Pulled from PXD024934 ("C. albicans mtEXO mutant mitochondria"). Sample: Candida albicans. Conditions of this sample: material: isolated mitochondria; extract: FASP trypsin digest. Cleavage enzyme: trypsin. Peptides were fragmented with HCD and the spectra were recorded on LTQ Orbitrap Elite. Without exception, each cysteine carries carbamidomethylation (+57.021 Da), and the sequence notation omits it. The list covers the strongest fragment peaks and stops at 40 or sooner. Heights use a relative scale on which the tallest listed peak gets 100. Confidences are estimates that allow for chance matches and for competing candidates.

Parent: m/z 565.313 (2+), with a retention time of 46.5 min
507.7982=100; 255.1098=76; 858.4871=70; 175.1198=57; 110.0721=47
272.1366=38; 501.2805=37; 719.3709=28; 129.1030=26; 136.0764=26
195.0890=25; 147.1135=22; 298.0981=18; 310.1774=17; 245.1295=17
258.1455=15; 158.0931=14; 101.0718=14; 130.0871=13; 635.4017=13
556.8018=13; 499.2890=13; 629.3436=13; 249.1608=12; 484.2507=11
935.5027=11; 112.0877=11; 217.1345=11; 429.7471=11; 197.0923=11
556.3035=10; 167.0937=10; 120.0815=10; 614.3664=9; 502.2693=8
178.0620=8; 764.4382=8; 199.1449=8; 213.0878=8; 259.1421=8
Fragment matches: y1 (175.1198), y5 (501.2805), y6 (614.3664), y8 (858.4871), y8^2 (429.7471), y9^2 (507.7982), b2 (272.1366), b5 (629.3436), y1-NH3 (158.0931), y2-NH3 (259.1421), y5-NH3 (484.2507), y9-NH3^2 (499.2890), b2-NH3 (255.1098), parent-H2O^2 (556.3035), parent-NH3^2 (556.8018), int. PF-CO (217.1345), int. PF (245.1295), imm. R-NH3 (112.0877), imm. F (120.0815)
Interpretation: DRPFLPGATR (firm)
PTMs: none | Chemical formula: C50H80N16O14 | Calculated monoisotopic mass: 1128.6040 Da | Matched intensity: 60% | Bonds covered: 5 of 9 | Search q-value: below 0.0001 | Precursor neutral mass: 1128.611 Da | Order not fixed by the main ion series: P3-F4, P6-T9